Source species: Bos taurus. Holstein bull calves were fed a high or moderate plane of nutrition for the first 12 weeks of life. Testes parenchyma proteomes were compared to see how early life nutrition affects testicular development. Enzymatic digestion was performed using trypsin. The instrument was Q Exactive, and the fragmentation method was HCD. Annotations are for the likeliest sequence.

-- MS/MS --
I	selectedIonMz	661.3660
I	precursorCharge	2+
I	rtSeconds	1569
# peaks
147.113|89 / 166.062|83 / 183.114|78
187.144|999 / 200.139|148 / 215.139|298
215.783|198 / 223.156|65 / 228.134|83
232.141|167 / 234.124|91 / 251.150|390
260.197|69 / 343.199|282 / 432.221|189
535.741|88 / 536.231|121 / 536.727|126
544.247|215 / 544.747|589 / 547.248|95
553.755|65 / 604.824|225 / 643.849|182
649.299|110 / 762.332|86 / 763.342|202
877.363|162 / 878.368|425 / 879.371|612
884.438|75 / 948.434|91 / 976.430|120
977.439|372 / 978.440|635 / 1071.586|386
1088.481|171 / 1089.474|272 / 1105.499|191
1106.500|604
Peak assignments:
147.113,y1
260.197,y2
1071.586,y11
604.824,y12^2
251.150,b2
223.156,a2
Likeliest peptide: LHGQEAAQGAVLK (confidence 0.90)
PTMs: none; Elemental formula: C57H96N18O18; Theoretical neutral mass: 1320.7150 Da; Error: +1.9 ppm; Share of listed intensity explained: 13%; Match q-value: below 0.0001; Neutral mass: 1320.717 Da; Residues whose order the peaks leave open: G3-V11
Probable co-eluting peptide: TIQVDNTDAEGR, 2+, precursor 659.82. Ions: b2 215.139, y2 232.141, b3 343.199, y4 432.221, y5 547.248, y8 877.363, y9 976.430